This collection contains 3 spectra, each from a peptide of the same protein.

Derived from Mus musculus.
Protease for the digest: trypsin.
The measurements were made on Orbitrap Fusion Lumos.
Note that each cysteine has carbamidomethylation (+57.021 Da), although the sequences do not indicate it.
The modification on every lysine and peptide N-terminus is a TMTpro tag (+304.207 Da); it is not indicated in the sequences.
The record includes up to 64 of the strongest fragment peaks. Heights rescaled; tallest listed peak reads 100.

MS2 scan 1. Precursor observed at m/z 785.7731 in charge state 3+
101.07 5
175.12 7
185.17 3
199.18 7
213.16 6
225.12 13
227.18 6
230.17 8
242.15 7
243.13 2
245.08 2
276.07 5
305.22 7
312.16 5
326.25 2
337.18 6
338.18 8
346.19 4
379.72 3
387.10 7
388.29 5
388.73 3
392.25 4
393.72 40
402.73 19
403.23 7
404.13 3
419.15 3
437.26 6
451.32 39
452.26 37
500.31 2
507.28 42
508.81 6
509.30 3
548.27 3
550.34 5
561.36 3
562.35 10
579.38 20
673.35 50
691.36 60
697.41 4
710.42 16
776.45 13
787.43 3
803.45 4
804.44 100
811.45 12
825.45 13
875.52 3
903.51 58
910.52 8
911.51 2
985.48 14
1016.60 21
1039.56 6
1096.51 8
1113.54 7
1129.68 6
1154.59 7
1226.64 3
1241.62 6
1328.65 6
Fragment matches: {"y1 +K": 451.32, "y2 +Q": 579.38, "y3 +M": 710.42, "y4 +D": 825.45, "y5 +C": 985.48, "y6 +Q": 1113.54, "b1 +S": 392.25, "b2 +D": 507.28, "b4 +PS": 691.36, "b5 +I": 804.44, "b6 +V": 903.51, "b7 +L": 1016.60, "b8 +L": 1129.68, "y2-NH3": 562.35, "y6-NH3": 1096.51, "y6-H2O(2+)": 548.27, "b4-H2O": 673.35, "a5": 776.45, "a6": 875.52, "int. IV-CO": 185.17, "int. LL-CO": 199.18, "int. IV": 213.16, "int. LL": 227.18, "int. LQ": 242.15, "int. CD": 276.07, "int. IVL": 326.25, "int. QCD": 404.13, "Imm-Q": 101.07, "whole tag": 305.22}
Peptide candidates: {"SDPSIVLLLQCDMQK": "99%"}

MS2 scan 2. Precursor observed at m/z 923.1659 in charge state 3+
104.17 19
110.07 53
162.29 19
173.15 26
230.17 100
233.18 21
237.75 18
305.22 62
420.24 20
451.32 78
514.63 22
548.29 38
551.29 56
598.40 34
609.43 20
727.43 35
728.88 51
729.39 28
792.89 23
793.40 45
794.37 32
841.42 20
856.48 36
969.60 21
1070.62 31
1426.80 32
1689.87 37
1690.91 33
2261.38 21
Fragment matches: {"y1 +K": 451.32, "y2 +F": 598.40, "y3 +E": 727.43, "y4 +E": 856.48, "y6 +TL": 1070.62, "y9 +DQI": 1426.80, "b2 +MD": 551.29, "b4 +QD": 794.37, "b7(2+) +KDD": 728.88, "b8(2+) +Q": 792.89, "whole tag": 305.22}
Peptide candidates: {"MDQDKDDQITLEEFK": "99%"}

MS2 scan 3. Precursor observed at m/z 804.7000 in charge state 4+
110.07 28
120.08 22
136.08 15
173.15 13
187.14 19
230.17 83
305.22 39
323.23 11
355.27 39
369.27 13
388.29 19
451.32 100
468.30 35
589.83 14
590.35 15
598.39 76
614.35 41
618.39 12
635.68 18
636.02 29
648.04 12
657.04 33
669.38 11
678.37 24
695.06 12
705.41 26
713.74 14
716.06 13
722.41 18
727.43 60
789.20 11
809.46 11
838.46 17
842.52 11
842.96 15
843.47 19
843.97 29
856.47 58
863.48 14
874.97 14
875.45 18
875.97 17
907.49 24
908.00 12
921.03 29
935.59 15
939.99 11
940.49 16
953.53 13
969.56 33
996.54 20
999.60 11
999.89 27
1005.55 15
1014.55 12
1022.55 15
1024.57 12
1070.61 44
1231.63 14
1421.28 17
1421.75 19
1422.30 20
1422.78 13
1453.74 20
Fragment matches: {"y1 +K": 451.32, "y2 +F": 598.39, "y3 +E": 727.43, "y4 +E": 856.47, "y5 +L": 969.56, "y6 +T": 1070.61, "b1(2+) +K": 369.27, "b8(3+)": 635.68, "b9(3+) +Q": 678.37, "b10(3+) +I": 716.06, "y4-H2O": 838.46, "y15-NH3(2+)": 1231.63, "b3-CH4SO": 935.59, "Imm-F": 120.08, "whole tag": 305.22, "b8(3+) iso1": 636.02}
Peptide candidates: {"KM[Oxidation]DQDKDDQITLEEFK": "99%"}

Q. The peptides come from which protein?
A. Hippocalcin-like protein 4 (Hpcal4, Q8BGZ1).

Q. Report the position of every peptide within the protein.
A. KMDQDKDDQITLEEFK (157-172), MDQDKDDQITLEEFK (158-172), SDPSIVLLLQCDMQK (177-191).

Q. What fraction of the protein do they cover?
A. 31 of 191 amino acid residues (16%).